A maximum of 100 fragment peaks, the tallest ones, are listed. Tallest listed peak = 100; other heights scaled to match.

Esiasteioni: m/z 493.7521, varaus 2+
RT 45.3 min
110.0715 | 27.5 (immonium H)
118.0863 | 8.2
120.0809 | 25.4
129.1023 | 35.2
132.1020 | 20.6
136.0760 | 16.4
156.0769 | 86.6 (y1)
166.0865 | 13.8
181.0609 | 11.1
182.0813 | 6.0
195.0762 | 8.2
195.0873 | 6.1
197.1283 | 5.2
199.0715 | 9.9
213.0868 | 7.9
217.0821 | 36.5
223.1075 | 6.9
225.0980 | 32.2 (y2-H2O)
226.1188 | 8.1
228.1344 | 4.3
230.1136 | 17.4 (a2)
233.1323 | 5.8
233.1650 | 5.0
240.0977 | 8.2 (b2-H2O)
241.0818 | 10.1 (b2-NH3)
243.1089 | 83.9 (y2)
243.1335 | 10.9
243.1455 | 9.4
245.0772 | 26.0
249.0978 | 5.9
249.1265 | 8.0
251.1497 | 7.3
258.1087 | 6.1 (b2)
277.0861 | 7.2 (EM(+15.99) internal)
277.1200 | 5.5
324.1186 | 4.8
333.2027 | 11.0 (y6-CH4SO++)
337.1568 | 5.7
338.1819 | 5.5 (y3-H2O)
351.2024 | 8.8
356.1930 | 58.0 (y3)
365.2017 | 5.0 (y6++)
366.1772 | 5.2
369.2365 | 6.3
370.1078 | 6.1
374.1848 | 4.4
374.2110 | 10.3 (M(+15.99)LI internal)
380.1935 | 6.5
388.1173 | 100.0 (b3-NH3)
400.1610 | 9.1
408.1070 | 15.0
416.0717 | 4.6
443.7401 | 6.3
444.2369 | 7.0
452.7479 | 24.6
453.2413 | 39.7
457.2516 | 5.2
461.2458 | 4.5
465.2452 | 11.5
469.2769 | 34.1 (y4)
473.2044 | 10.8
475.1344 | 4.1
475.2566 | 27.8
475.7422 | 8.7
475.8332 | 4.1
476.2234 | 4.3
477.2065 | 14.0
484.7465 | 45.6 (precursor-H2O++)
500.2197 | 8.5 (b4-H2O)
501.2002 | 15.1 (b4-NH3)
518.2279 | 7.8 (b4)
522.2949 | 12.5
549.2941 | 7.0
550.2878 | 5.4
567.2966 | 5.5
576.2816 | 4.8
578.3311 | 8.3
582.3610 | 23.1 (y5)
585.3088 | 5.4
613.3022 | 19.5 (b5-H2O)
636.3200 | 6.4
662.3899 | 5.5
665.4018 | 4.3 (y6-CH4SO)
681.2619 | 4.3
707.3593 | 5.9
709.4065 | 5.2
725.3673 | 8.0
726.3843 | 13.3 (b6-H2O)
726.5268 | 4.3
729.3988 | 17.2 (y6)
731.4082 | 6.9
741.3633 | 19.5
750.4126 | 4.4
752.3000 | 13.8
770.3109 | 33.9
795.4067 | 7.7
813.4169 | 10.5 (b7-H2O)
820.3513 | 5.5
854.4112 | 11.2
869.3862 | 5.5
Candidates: {"QEM(+15.99)LIISH": 0.99}
Error: -0.6 ppm
Bond coverage: 6 of 7
Protein match: Stalled ribosome sensor GCN1 (GCN1, Q92616)
Location: 668-675
Measured neutral mass: 985.490 Da
Stretches of unproven order: Q1-E2

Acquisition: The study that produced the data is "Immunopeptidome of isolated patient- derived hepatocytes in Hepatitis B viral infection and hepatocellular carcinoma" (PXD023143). Species sampled: Homo sapiens. Recorded for this sample: extract: HLA-I bound peptides (immunoprecipitation). Was there a digestion step? No, the peptides were measured without protease treatment. The spectra come from Orbitrap Fusion Lumos, and fragmentation was by HCD.